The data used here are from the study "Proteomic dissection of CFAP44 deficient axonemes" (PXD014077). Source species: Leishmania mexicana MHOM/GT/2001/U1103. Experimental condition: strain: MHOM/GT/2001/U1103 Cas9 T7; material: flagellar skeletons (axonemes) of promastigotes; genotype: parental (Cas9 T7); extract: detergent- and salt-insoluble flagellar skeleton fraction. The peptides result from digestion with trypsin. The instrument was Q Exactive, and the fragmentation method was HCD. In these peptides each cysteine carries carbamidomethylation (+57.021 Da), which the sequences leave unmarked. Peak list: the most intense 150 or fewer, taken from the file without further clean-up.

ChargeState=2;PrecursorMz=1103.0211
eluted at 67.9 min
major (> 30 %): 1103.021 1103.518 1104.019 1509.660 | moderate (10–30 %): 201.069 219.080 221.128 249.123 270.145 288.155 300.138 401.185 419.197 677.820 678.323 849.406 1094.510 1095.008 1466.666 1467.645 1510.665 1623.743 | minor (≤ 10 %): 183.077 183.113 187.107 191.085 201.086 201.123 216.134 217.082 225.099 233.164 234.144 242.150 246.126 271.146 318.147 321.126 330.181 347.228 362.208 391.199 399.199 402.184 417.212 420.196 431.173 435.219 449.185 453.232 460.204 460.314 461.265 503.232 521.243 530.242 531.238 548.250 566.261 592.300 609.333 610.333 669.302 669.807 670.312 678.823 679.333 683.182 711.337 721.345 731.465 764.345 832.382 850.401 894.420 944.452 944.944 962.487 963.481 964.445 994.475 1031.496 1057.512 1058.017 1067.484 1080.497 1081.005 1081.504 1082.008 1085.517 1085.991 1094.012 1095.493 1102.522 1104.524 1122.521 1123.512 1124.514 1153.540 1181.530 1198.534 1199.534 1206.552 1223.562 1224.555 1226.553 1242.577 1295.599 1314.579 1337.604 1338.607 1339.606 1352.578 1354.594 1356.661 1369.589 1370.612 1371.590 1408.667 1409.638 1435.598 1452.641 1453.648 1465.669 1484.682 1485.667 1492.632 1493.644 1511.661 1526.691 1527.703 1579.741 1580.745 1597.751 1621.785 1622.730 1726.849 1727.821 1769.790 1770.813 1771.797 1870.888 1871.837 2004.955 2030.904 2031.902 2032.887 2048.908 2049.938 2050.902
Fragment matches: 1103.518 -> prec^2 iso1, 1103.021 -> prec^2, 1104.019 -> prec^2 iso2, 1509.660 -> y12-NH3, 1510.665 -> y12-NH3 iso1, 677.820 -> y10^2, 401.185 -> b4-H2O, 678.323 -> y10^2 iso1, 300.138 -> b3-H2O, 219.080 -> b2, 1095.008 -> prec-NH3^2 iso1, 1094.510 -> prec-NH3^2, 419.197 -> b4, 270.145 -> int(SVT-H2O), 1467.645 -> b13, 249.123 -> int(TF), 849.406 -> y6-NH3, 1623.743 -> y13-NH3 iso1, 221.128 -> int(TF-CO), 288.155 -> int(SVT), 201.069 -> b2-H2O, 1622.730 -> y13-NH3, 678.823 -> y10^2 iso2, 609.333 -> y4, 402.184 -> b4-H2O iso1, 548.250 -> b5-H2O, 191.085 -> a2, 1526.691 -> y12, 1511.661 -> y12-NH3 iso2, 201.123 -> int(VT), 721.345 -> y5-NH3, 318.147 -> b3, 1094.012 -> prec-H2O^2, 592.300 -> y4-NH3, 1527.703 -> y12 iso1, 1452.641 -> y11-NH3, 435.219 -> int(MFR), 1104.524 -> prec^2 iso3, 461.265 -> y3-NH3, 962.487 -> y7-NH3, 1453.648 -> y11-NH3 iso1, 1769.790 -> y14-NH3, 2030.904 -> b17, 2031.902 -> b17 iso1, 187.107 -> int(SV), 1337.604 -> y10-NH3, 669.302 -> y10-NH3^2, 610.333 -> y4 iso1, 944.452 -> y15^2, 963.481 -> y7-NH3 iso1, 1223.562 -> y9-NH3, 1621.785 -> y13-H2O, 566.261 -> b5, 242.150 -> int(IQ), 183.113 -> int(VT-H2O), 1122.521 -> y8-NH3, 391.199 -> a4, 271.146 -> int(SVT-H2O) iso1, 362.208 -> int(TFI), 1870.888 -> y15-NH3
Interpretation: MSVTFIGN[+0.9840]NTCIQEMFRR
Est. probability: 0.98
Chemical formula: C93H149N27O29S3
Calculated monoisotopic mass: 2204.0177 Da
Error: +4.5 ppm
Backbone bonds with an ion: 9 of 17
Measured neutral mass: 2204.028 Da
Residues the ladder does not order: M1-S2, G7-N8, N9-Q13, M15-R17